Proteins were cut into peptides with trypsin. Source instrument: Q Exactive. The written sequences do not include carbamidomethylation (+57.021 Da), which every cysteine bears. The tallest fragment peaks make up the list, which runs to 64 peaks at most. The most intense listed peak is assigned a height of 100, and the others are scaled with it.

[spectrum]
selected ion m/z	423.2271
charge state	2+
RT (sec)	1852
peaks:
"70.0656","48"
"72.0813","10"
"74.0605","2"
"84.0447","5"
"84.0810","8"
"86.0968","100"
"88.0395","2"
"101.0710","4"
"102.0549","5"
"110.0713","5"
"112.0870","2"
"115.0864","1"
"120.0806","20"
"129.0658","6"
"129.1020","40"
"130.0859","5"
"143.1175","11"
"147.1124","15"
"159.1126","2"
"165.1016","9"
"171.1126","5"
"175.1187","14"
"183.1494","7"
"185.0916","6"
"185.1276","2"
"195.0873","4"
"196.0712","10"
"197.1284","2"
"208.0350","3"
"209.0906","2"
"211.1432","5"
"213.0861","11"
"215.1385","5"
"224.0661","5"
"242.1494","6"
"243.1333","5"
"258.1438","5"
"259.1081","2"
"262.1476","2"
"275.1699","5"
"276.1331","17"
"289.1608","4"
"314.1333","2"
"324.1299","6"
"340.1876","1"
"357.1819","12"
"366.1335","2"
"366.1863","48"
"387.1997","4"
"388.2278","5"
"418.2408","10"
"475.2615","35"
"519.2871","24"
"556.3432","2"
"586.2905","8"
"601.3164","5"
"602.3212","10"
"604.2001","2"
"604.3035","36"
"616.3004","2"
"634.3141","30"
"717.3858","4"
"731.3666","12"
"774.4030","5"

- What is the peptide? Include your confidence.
  AGLESVNR
Estimated probability: 99%

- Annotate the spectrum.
  V immonium 72.0813
E-18 immonium 84.0447
L/I immonium 86.0968
a2 101.0710
E immonium 102.0549
R-17 immonium 112.0870
b2 129.0658
y1 175.1187
b3 242.1494
y2 289.1608
y3 388.2278
y4 475.2615
y5-18 586.2905
y5 604.3035
y6 717.3858
y7 774.4030

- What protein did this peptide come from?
  Enoyl-[acyl-carrier-protein] reductase [NADH] (RAM_25150, A0A9R0NZJ6), residues 162 to 169.

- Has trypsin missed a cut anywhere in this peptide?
  It has none.